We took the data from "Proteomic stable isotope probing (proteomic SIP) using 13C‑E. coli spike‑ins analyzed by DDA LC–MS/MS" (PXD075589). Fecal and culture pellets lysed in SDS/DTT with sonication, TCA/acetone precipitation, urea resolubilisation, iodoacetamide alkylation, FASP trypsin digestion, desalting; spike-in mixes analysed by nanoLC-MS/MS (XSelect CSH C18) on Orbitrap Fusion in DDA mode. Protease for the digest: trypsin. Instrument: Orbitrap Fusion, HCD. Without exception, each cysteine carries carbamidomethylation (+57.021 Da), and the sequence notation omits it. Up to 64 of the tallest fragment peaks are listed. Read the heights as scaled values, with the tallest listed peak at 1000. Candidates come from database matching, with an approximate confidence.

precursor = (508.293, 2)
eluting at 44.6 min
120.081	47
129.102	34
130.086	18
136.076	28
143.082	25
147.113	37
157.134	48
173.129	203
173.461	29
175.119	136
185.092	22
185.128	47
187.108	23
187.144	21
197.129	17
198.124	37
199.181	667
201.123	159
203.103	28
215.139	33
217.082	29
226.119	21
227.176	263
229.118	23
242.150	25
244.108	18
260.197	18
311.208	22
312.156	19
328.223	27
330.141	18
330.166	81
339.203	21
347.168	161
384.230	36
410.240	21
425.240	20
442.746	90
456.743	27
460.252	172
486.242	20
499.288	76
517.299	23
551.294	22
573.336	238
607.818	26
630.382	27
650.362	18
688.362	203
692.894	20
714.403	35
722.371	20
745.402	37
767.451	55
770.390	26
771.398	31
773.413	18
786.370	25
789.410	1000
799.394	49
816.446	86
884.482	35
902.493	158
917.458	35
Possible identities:
- ILTDLIGDR [99%]
Modifications: none; Monoisotopic mass: 1014.5710 Da; Matched intensity: 73%; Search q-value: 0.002; Neutral mass: 1014.571 Da; Residues the ladder does not order: G7-D8
Marked peaks:
175.119 y(1)
347.168 y(3)
460.252 y(4)
573.336 y(5)
688.362 y(6)
789.410 y(7)
902.493 y(8)
227.176 b(2)
328.223 b(3)
330.141 y(3)-17
771.398 y(7)-18
884.482 y(8)-18
442.746 y(8)-18(2+)
425.240 b(4)-18
199.181 a(2)
499.288 parent-18(2+)
187.144 int(LT-28)
197.129 int(LT-18)
201.123 int(DL-28)
215.139 int(LT)
217.082 int(TD)
229.118 int(DL)
312.156 int(LTD-18)
330.166 int(LTD)